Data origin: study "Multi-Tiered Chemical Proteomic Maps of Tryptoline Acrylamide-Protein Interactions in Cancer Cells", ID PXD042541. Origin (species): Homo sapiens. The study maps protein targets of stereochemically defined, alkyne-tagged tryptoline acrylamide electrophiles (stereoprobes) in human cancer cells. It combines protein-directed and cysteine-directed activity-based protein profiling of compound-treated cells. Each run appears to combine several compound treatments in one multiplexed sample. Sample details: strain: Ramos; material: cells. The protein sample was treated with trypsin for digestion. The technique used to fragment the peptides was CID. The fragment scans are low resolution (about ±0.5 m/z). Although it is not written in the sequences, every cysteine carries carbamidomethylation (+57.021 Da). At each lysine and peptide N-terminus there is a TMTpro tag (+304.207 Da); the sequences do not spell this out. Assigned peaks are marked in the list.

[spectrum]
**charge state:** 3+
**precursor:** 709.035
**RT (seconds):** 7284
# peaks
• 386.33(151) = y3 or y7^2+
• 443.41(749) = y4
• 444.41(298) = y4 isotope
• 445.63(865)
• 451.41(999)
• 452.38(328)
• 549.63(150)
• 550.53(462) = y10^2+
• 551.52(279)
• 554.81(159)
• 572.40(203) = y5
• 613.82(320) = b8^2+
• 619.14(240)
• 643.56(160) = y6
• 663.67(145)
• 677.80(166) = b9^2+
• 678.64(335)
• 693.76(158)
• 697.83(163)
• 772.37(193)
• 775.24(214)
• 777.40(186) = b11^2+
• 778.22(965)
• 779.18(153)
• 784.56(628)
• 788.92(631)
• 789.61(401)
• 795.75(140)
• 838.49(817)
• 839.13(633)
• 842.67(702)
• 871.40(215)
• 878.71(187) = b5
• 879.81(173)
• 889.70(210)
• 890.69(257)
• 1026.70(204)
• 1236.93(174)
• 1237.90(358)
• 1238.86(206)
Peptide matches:
1) LAFELFAEEQAEGPNR	0.90
Theoretical neutral mass: 2124.0812 Da | Bond coverage: 7 of 15 | Protein: Lysophospholipid acyltransferase LPCAT4 (LPCAT4, Q643R3) | Neutral mass: 2124.083 Da | Order not fixed by the main ion series: L1-L5, A7-E8, G13-R16